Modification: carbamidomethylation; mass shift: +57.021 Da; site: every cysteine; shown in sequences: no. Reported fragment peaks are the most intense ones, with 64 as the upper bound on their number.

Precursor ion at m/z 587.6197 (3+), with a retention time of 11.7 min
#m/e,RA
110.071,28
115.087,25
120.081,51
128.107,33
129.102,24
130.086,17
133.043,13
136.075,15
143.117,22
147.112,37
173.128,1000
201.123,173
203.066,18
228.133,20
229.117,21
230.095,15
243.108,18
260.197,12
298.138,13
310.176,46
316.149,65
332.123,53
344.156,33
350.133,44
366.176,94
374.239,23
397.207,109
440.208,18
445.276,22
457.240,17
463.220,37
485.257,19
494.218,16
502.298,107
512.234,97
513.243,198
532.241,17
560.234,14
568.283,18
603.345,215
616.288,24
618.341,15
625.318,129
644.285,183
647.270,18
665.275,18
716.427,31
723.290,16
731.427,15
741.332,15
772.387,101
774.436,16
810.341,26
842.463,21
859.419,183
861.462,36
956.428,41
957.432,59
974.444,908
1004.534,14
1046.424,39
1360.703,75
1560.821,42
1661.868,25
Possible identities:
- DIHFMPCSGLTGANIK - low
- DIHFMPCSGLTGANLK - low
The I/L forms fit the peaks equally well.
Precursor neutral mass: 1759.837 Da
Fragment matches for the first candidate: 603.345 -> y6, 513.243 -> b4, 644.285 -> b5, 201.123 -> a2, 502.298 -> y5, 366.176 -> b3, 120.081 -> imm. F, 147.112 -> y1, 344.156 -> internal-TGAN, 716.427 -> y7, 110.071 -> imm. H, 129.102 -> y1-H2O, 616.288 -> y12-NH3²⁺, 374.239 -> y3, 445.276 -> y4, 229.117 -> b2, 243.108 -> internal-GAN, 130.086 -> y1-NH3, 741.332 -> b6, 133.043 -> imm. C(cam), 260.197 -> y2

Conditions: Protease used: trypsin. Mass spectrometer: Orbitrap Fusion Lumos.